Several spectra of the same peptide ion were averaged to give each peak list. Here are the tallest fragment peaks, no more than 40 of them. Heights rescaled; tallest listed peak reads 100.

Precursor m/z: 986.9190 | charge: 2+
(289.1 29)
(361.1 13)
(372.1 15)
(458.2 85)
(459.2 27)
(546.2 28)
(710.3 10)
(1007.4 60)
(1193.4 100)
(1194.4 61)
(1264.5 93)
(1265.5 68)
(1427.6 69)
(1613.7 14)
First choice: SSNAWYAGEGSFEEPEGR
ID confidence: 0.90
Mods: none; Formula: C85H117N23O32; Backbone bonds with an ion: 8 of 17; Stretches of unproven order: S1-N3, G8-E9, G10-E14, E16-R18
Annotation: y3 at 361.1, y4 at 458.2, y9 at 1007.4, y11 at 1193.4, y12 at 1264.5, y13 at 1427.6, y14 at 1613.7, b3 at 289.1, b5 at 546.2, y4 isotope at 459.2, y11 isotope at 1194.4, y12 isotope at 1265.5

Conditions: The sample analysed here came from Zea mays. The data were collected using HCD fragmentation. Expect fragment mass errors of up to 0.5 m/z.